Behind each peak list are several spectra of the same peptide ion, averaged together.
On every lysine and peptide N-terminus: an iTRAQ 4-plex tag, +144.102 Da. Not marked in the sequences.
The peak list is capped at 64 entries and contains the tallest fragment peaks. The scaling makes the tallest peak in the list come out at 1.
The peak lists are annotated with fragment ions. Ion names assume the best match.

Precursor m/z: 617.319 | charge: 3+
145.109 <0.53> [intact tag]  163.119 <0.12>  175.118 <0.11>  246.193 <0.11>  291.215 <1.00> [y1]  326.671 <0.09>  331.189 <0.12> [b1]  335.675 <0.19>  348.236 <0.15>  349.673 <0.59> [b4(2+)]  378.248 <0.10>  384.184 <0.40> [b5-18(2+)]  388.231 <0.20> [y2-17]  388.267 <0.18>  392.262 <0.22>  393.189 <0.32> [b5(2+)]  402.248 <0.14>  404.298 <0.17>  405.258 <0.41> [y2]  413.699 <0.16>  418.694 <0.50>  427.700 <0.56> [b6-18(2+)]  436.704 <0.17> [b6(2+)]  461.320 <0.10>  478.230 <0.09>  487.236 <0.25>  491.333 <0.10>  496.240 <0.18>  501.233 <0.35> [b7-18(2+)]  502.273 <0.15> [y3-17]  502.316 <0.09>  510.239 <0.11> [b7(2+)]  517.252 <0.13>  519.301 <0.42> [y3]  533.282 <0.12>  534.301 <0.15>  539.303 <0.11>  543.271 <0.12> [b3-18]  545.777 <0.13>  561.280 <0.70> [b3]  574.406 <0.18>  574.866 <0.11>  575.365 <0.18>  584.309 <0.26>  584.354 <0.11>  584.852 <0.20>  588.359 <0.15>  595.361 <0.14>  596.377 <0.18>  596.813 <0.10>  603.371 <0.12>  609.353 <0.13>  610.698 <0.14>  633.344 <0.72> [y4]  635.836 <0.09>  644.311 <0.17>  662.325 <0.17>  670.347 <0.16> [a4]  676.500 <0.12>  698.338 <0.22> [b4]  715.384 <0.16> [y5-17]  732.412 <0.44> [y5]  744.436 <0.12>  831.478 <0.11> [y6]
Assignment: WTEHSSFVVNNNK 0.99
Modifications: only the fixed ones; Formula: C77[13C]6H124N22[15N]2O24; Calculated monoisotopic mass: 1848.9362 Da; Matched intensity: 56%

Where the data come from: This sample is of Plasmodium falciparum origin. Peptides were fragmented with HCD.